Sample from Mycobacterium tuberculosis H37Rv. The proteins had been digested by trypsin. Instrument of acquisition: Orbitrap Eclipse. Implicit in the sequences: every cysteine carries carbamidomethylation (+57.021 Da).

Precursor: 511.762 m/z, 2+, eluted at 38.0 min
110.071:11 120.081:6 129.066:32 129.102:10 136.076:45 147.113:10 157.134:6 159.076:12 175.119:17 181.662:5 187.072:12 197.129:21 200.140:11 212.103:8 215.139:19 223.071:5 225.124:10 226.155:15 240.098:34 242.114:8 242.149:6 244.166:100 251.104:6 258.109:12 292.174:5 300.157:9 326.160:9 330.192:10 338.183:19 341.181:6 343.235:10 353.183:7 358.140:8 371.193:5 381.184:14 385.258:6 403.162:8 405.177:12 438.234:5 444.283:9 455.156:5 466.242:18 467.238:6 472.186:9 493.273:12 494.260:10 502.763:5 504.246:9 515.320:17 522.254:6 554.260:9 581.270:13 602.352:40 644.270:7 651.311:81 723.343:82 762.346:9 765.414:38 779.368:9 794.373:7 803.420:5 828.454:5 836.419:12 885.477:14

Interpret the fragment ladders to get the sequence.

For the precursor at m/z 511.762 in charge state 2+, the neutral mass is 1021.509 Da.

Here is the y series, read from the C-terminus and starting from water plus a proton (19.018):
y1 147.113: +128.095 = K
y2 244.166: +97.053 = P
y3 343.235: +99.069 = V
y4 444.283: +101.048 = T
y5 515.320: +71.037 = A
y6 602.352: +87.032 = S
y7 765.414: +163.062 = Y
Gap from the last y ion to MH+: 257.10 = a gap consistent with A + W, or C(+57.02) + P, or E + Q

These steps get as far as <gap 257.10>YSATVPK, leaving the gaps open.

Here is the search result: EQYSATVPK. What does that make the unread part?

EQ weighs 257.101, for the gap of 257.10.
The peptide's calculated mass is 1021.508 Da.

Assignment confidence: 99%
Assigned peaks: y1 at 147.113, y2 at 244.166, y3 at 343.235, y4 at 444.283, y5 at 515.320, y6 at 602.352, y7 at 765.414, b2 at 258.109, y1-H2O at 129.102, y2-H2O at 226.155, y8-H2O 2+ at 438.234, b2-H2O at 240.098, b3-H2O at 403.162, parent-H2O 2+ at 502.763, immonium Y at 136.076